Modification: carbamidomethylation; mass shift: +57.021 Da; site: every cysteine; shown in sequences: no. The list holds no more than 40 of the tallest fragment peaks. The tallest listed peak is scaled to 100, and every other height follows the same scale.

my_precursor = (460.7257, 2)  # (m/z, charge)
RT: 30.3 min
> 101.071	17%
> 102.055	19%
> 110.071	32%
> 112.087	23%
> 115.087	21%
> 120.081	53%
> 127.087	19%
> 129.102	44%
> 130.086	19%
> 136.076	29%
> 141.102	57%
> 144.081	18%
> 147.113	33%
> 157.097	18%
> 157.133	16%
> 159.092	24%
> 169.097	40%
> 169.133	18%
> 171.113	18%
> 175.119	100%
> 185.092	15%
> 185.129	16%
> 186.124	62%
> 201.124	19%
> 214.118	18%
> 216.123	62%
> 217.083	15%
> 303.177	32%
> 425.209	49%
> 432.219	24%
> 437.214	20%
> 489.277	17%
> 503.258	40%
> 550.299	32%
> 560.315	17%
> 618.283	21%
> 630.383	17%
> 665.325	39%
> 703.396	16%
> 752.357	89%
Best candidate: APSDIFDR (near certain)
Chemical formula: C40H61N11O14
Matched intensity: 41%
Bond coverage: 6 of 7
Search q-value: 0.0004
Protein match: Ribonuclease VapC17 (vapC17, P9WF95)
Stretches of unproven order: F6-D7
Peak labels: y1 175.119 | y6 752.357 | a2 141.102 | immonium F 120.081 | y7++ 425.209 | b2 169.097 | y5 665.325 | y4 550.299 | immonium R-NH3 112.087 | y3 437.214

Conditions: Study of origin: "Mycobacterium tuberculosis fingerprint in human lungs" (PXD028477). Organisms in this study: Homo sapiens and Mycobacterium tuberculosis H37Rv. Experimental condition: material: exhaled breath condensate; extract: total protein, trypsin digest. enzyme=trypsin. Instrument of acquisition: Q Exactive HF-X.